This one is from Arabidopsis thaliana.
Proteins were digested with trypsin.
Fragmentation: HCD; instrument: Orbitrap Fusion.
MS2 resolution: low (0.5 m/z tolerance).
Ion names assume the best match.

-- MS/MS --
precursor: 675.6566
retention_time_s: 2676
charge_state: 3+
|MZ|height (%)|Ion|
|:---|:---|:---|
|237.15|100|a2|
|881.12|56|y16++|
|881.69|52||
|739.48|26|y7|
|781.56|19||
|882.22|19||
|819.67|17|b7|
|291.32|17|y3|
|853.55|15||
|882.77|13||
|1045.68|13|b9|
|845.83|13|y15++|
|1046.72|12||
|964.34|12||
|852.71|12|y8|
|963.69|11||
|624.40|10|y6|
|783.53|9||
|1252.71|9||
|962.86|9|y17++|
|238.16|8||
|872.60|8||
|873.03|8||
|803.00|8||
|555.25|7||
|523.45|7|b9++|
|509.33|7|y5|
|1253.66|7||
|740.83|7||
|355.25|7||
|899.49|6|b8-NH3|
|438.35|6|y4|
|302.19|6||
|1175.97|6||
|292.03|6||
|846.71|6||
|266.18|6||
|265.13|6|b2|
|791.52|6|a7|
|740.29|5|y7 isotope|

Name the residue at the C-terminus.
Lysine [K].

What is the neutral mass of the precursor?
The m/z less the proton mass (1.00728), all multiplied by 3, is 2023.948 Da.

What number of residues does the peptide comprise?
18 residues in total.

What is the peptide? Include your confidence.
* TYAERPTPEQIDDAFSGK, 99%

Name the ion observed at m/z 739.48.
The ion observed at m/z 739.48 is y7. It represents the last 7 residues (DDAFSGK), charge 1+.

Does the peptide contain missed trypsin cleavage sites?
Zero.

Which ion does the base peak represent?
The peak at m/z 237.15 is the ion a2, which here means the first 2 residues (TY), charge 1+, minus CO.